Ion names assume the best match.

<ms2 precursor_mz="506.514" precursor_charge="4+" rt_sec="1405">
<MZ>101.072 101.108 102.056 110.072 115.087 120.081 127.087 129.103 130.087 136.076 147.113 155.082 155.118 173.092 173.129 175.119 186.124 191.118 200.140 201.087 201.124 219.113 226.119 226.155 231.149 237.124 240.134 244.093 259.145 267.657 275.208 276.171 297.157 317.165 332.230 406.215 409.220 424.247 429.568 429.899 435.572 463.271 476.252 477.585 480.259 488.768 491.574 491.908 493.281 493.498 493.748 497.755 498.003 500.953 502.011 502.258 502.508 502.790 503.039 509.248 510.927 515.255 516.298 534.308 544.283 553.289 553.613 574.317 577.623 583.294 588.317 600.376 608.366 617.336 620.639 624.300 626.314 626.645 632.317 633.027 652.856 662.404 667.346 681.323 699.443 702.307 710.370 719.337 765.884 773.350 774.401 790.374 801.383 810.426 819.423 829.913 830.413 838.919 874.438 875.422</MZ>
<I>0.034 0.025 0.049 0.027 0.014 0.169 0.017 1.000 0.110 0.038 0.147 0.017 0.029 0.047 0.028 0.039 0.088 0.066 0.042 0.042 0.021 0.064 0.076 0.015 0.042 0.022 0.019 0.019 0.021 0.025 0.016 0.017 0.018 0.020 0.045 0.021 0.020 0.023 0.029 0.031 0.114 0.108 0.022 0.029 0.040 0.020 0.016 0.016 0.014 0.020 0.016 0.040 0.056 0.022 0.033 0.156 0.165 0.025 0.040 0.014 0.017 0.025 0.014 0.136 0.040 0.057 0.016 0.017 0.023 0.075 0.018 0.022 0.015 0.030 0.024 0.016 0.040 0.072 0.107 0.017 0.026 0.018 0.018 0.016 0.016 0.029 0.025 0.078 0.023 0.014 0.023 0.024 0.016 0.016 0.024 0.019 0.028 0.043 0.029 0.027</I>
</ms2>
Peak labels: y1 +K = 147.113 | y2 +K = 275.208 | y3 +G = 332.230 | y4 +M = 463.271 | y5 +A = 534.308 | y5++ = 267.657 | y6 +K = 662.404 | y8++ +AN = 424.247 | y9++ +E = 488.768 | y10++ +E = 553.289 | y11++ +K = 617.336 | y12++ +A = 652.856 | y12+++ = 435.572 | y13++ +D = 710.370 | y14++ +Q = 774.401 | y15++ +E = 838.919 | y16++ +A = 874.438 | y16+++ = 583.294 | y17+++ +F = 632.317 | b2 +KF = 276.171 | b4 +AE = 476.252 | b6 +QD = 719.337 | b7 +A = 790.374 | b11++ = 624.300 | b12++ +N = 681.323 | b17+++ = 626.314 | y1-H2O = 129.103 | y1-NH3 = 130.087 | y10-H2O++ = 544.283 | y14-NH3++ = 765.884 | y15-H2O++ = 829.913 | y15-NH3++ = 830.413 | b2-NH3 = 259.145 | b6-NH3 = 702.307 | b7-NH3 = 773.350 | b9-H2O++ = 515.255 | a1 = 101.108 | precursor-H2O++++ = 502.011 | precursor-NH3++++ = 502.258 | AE-CO internal = 173.092 | GK internal = 186.124 | FA-CO internal = 191.118 | AK internal = 200.140 | AE internal = 201.087 | FA internal = 219.113 | QD internal = 244.093 | MGK internal = 317.165 | immonium Q = 101.072 | immonium E = 102.056 | immonium F = 120.081 | precursor-NH3++++ isotope = 502.508 | b17+++ isotope = 626.645
Leading candidate: KFAEQDAKEEANKAMGKK [very high, 99%]
Chemical formula: C86H143N25O29S
Source protein: Peptidyl-prolyl cis-trans isomerase FKBP5 (FKBP5, Q13451)
Order not shown by the fragments: none

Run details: The biological source of the sample is Homo sapiens. The sample: strain: K562; material: cytoplasmic fraction; extract: total protein; method: nanoLC-MS/MS Q Exactive Plus, data-dependent; fraction: unfractionated. The digest was prepared with trypsin. For these spectra the fragmentation method was HCD.